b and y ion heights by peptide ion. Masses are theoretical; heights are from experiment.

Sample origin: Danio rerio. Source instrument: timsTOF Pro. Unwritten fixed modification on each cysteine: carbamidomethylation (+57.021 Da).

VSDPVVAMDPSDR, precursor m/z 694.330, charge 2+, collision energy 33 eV
290.15, 80 = y2; 302.13, 249 = b3
377.18, 261 = y3; 399.19, 193 = b4
474.23, 999 = y4; 498.26, 453 = b5
589.26, 437 = y5; 597.32, 156 = b6
668.36, 160 = b7; 720.30, 498 = y6
791.34, 574 = y7; 799.40, 52 = b8
890.40, 514 = y8; 914.43, 112 = b9
989.47, 120 = y9; 1011.48, 120 = b10
1086.52, 156 = y10; 1201.55, 84 = y11

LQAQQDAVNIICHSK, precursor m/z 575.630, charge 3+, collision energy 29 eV
234.14, 64 = y2; 242.15, 203 = b2
313.19, 145 = b3; 371.20, 325 = y3
379.20, 366 = y6++; 436.23, 500 = y7++
441.25, 331 = b4; 485.76, 285 = y8++
521.28, 273 = y9++; 531.23, 999 = y4
569.30, 145 = b5; 578.79, 267 = y10++
642.82, 203 = y11++; 644.32, 738 = y5
684.33, 349 = b6; 706.85, 180 = y12++
742.37, 465 = y13++; 755.37, 215 = b7
757.40, 267 = y6; 806.40, 226 = y14++
854.44, 139 = b8; 871.45, 470 = y7
968.48, 70 = b9; 970.51, 110 = y8
1041.55, 52 = y9; 1156.58, 105 = y10
1354.68, 52 = b12

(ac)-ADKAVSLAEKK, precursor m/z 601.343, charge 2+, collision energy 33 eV
275.21, 546 = y2; 357.18, 999 = b3
404.25, 290 = y3; 428.21, 639 = b4
475.29, 314 = y4; 527.28, 523 = b5
588.37, 290 = y5; 614.31, 436 = b6
675.40, 308 = y6; 727.40, 157 = b7
774.47, 163 = y7; 798.44, 58 = b8
845.51, 540 = y8; 927.48, 261 = b9
973.60, 261 = y9; 1055.57, 110 = b10
1088.63, 52 = y10

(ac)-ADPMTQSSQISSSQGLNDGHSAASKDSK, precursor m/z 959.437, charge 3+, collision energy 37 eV
234.14, 802 = y2; 326.13, 957 = b3
349.17, 127 = y3; 457.18, 999 = b4
465.74, 661 = y9++; 477.27, 661 = y4
494.25, 535 = y10++; 551.76, 394 = y11++
558.22, 422 = b5; 564.30, 647 = y5
608.78, 760 = y12++; 635.34, 464 = y6
665.32, 591 = y13++; 686.28, 788 = b6
693.83, 802 = y14++; 706.37, 591 = y7
773.31, 338 = b7; 793.41, 366 = y8
844.90, 155 = y17++; 888.41, 746 = y18++
944.95, 943 = y19++; 987.49, 141 = y10
988.40, 127 = b9; 1008.98, 464 = y20++
1042.45, 577 = b20++; 1052.50, 591 = y21++
1096.01, 605 = y22++; 1101.49, 436 = b10
1157.01, 127 = b23++; 1160.04, 689 = y23++
1210.57, 338 = y24++; 1276.09, 169 = y25++
1324.61, 141 = y26++

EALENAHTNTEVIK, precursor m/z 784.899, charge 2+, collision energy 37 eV
201.09, 180 = b2; 260.20, 287 = y2
314.17, 360 = b3; 359.27, 336 = y3
443.21, 180 = b4; 488.31, 270 = y4
557.26, 74 = b5; 589.36, 540 = y5
628.29, 369 = b6; 703.40, 712 = y6
765.35, 295 = b7; 804.45, 999 = y7
866.40, 229 = b8; 941.51, 147 = y8
980.44, 90 = b9; 1012.54, 90 = y9
1081.49, 262 = b10; 1126.59, 74 = y10
1210.53, 106 = b11; 1255.63, 401 = y11
1309.60, 74 = b12; 1368.71, 147 = y12
1422.69, 74 = b13

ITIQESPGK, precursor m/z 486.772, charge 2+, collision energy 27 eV
204.13, 299 = y2; 301.19, 999 = y3
388.22, 398 = y4; 517.26, 416 = y5
585.32, 178 = b5; 645.32, 487 = y6
758.40, 498 = y7; 859.45, 164 = y8

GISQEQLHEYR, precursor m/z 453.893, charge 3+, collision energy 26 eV
338.18, 666 = y2; 467.22, 680 = y3
487.74, 999 = y7++; 551.77, 739 = y8++
593.28, 145 = b10++; 595.28, 652 = y9++
604.28, 912 = y4; 717.37, 290 = y5
845.43, 622 = y6; 974.47, 492 = y7

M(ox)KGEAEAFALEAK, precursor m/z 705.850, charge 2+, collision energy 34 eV
218.15, 651 = y2; 276.14, 515 = b2
333.16, 863 = b3; 347.19, 484 = y3
460.28, 999 = y4; 462.20, 363 = b4
531.31, 182 = y5; 533.24, 333 = b5
662.28, 726 = b6; 678.38, 757 = y6
733.32, 969 = b7; 749.42, 726 = y7
878.46, 318 = y8; 880.39, 136 = b8
949.50, 166 = y9; 951.42, 136 = b9
1064.51, 560 = b10; 1078.54, 303 = y10
1135.56, 484 = y11

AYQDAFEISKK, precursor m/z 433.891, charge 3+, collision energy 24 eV
275.21, 282 = y2; 362.24, 472 = y3
363.17, 257 = b3; 411.74, 288 = y7++
469.25, 282 = y8++; 475.32, 999 = y4
478.19, 319 = b4; 533.28, 331 = y9++
549.23, 61 = b5; 604.37, 815 = y5
614.81, 264 = y10++; 696.30, 190 = b6
751.43, 650 = y6; 822.47, 110 = y7
937.50, 319 = y8; 1065.56, 147 = y9

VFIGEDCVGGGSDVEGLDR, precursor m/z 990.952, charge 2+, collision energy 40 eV
247.14, 224 = b2; 290.15, 306 = y2
360.23, 462 = b3; 403.23, 306 = y3
417.25, 171 = b4; 460.25, 790 = y4
546.29, 276 = b5; 589.29, 395 = y5
661.32, 999 = b6; 688.36, 544 = y6
803.39, 470 = y7; 821.35, 268 = b7
890.42, 149 = y8; 920.42, 291 = b8
947.44, 171 = y9; 977.44, 224 = b9
1004.46, 410 = y10; 1061.49, 597 = y11
1091.48, 313 = b11; 1160.55, 261 = y12
1178.51, 67 = b12; 1320.58, 171 = y13
1392.61, 239 = b14; 1435.61, 246 = y14
1564.65, 67 = y15; 1621.68, 67 = y16

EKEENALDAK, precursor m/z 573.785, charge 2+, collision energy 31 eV
258.14, 611 = b2; 333.18, 458 = y3
387.19, 527 = b3; 446.26, 139 = y4
517.30, 486 = y5; 631.34, 999 = y6
760.38, 153 = y7; 889.43, 319 = y8
929.42, 597 = b8; 1000.46, 361 = b9

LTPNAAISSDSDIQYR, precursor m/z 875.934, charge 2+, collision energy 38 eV
215.14, 263 = b2; 338.18, 237 = y2
466.24, 350 = y3; 497.27, 491 = b5
568.31, 631 = b6; 579.32, 412 = y4
681.39, 999 = b7; 694.35, 79 = y5
768.43, 79 = b8; 781.38, 491 = y6
855.46, 166 = b9; 896.41, 298 = y7
983.44, 96 = y8; 1070.47, 570 = y9
1172.54, 96 = b12; 1183.56, 202 = y10
1254.60, 228 = y11; 1325.63, 166 = y12
1536.73, 105 = y14

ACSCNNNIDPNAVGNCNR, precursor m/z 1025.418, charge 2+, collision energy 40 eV
232.08, 94 = b2; 289.16, 384 = y2
449.19, 550 = y3; 563.24, 500 = y4
593.18, 398 = b5; 620.26, 999 = y5
707.22, 145 = b6; 719.33, 434 = y6
790.36, 138 = y7; 821.27, 304 = b7
934.35, 217 = b8; 1001.46, 203 = y9
1049.38, 224 = b9; 1116.49, 217 = y10
1260.47, 65 = b11; 1331.51, 80 = b12
1343.61, 268 = y12; 1430.58, 224 = b13